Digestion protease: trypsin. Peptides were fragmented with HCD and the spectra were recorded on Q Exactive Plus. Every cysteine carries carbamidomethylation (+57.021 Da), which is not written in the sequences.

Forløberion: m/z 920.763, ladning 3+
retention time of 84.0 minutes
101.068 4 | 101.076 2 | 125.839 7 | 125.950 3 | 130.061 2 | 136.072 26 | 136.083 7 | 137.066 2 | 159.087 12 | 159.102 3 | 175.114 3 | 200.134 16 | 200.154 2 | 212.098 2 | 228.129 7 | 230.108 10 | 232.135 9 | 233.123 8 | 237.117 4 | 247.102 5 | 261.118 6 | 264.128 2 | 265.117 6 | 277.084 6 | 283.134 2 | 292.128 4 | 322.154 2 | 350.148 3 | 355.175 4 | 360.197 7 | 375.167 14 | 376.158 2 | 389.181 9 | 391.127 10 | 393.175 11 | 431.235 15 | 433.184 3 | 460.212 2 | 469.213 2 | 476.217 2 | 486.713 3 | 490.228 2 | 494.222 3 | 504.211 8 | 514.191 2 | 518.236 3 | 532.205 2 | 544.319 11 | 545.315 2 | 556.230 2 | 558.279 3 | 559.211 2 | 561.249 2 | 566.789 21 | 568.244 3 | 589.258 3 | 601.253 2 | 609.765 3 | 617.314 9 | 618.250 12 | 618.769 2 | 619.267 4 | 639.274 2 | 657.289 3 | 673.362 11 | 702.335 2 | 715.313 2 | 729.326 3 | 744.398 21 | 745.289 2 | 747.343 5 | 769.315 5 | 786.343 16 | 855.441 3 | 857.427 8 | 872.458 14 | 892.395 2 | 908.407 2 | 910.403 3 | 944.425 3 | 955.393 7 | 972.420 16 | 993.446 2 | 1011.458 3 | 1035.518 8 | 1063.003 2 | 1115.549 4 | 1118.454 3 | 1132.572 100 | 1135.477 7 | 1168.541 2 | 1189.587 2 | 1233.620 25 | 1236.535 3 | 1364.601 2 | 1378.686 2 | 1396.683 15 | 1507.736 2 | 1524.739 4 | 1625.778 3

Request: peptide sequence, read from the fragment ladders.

Precursor m/z 920.763, charge 3+, neutral mass 2759.267 Da.

We read the y series from the C-terminus, starting from water plus a proton (19.018):
y 360.197: +341.179 = an unassigned stretch
y 431.235: +71.038 = A
y 544.319: +113.084 = L/I
y 673.362: +129.043 = E
y 744.398: +71.036 = A
y 872.458: +128.060 = Q
y 1035.518: +163.060 = Y
y 1132.572: +97.054 = P
y 1233.620: +101.048 = T
y 1396.683: +163.063 = Y
y 1524.739: +128.056 = Q
y 1625.778: +101.039 = T
Delta mass, final y ion to intact peptide (MH+): 1134.50 = an unassigned stretch

The b ions, taken from the N-terminus, build up from a proton (1.007):
b 375.167: +374.160 = an unassigned stretch
b 504.211: +129.044 = E
b 618.250: +114.039 = N
b 715.313: +97.063 = P
b 786.343: +71.030 = A
b 972.420: +186.077 = W
b 1135.477: +163.057 = Y
b 1236.535: +101.058 = T
b 1364.601: +128.066 = Q

Sequence with mass gaps: (374.160 Da)ENPAWYTQYTPYQAELA(341.179 Da). L = Leu or Ile.

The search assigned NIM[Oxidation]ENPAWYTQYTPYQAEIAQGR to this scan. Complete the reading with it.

NIM[Oxidation] weighs 374.162, for the gap of 374.160.
QGR weighs 341.181, for the gap of 341.179.
The peptide's calculated mass is 2759.265 Da.

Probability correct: 0.99
Explained peaks: y10 (1132.57), y11 (1233.62), y10(2+) (566.79), y7 (744.40), b8 (972.42), b7 (786.34), y4 (431.24), y12 (1396.68), b3 (375.17), y8 (872.46), b5 (618.25), y5 (544.32), y6 (673.36), YTQ internal (393.18), M[Oxidation]EN internal (391.13), PYQ internal (389.18), y11(2+) (617.31), b4 (504.21), y9 (1035.52), b9 (1135.48), y3 (360.20), b8-17 (955.39), M[Oxidation]E internal (277.08), YT internal (265.12), b7-17 (769.32), PAWYTQ internal (747.34), y13 (1524.74), PAW internal (355.18), y10-17 (1115.55), QY internal (292.13), y14 (1625.78), b10 (1236.54), PYQAE internal (589.26), b9-17 (1118.45), TQYT internal (494.22), PAWY internal (518.24), WY internal (350.15), a8 (944.43), y10-17(2+) (558.28), y18-18(2+) (1063.00), a4 (476.22), b11 (1364.60), WY-28 internal (322.15), QYTP internal (490.23), b6 (715.31)